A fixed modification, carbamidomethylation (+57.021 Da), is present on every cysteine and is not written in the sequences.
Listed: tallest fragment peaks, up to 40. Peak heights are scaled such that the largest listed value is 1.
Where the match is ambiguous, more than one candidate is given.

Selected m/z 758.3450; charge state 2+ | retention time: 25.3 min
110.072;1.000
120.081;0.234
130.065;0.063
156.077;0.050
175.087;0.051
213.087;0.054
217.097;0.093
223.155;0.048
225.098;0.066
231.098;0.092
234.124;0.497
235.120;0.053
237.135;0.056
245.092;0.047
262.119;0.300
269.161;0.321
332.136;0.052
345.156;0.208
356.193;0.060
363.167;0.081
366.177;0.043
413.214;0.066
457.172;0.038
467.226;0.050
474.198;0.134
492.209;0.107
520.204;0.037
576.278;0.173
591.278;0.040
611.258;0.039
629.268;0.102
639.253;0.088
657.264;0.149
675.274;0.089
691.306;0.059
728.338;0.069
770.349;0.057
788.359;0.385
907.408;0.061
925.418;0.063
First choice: NFTEVHPDYGSHI - 99%
Mods: none | Calculated monoisotopic mass: 1514.6790 Da | Precursor error: -2.3 ppm | Matched intensity: 86% | Bonds covered: 10 of 12 | Protein: Catalase (CAT, P04040) | Position in protein: 481-493 | Organism: Homo sapiens | Precursor neutral mass: 1514.675 Da
Fragment matches: {"immonium H": 110.072, "immonium F": 120.081, "int. PD": 213.087, "int. SH": 225.098, "int. TE": 231.098, "a2": 234.124, "int. HP": 235.120, "int. VH": 237.135, "b2-NH3": 245.092, "b2": 262.119, "y2": 269.161, "b3-H2O": 345.156, "y3": 356.193, "b3": 363.167, "int. EVH": 366.177, "y4": 413.214, "int. TEVH": 467.226, "b4-H2O": 474.198, "b4": 492.209, "int. PDYGS": 520.204, "y5": 576.278, "b5": 591.278, "int. PDYGSH": 657.264, "y6": 691.306, "b6": 728.338, "y7-H2O": 770.349, "y7": 788.359, "y8-H2O": 907.408, "y8": 925.418}

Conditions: Species of origin: Homo sapiens. Sample conditions: clinical group: histologically normal; time: adult; material: monocytes; extract: basic reversed-phase peptide fractionation; method: basic reversed-phase fractionation, LTQ Orbitrap Velos; fraction: 18. Fragmentation technique: HCD.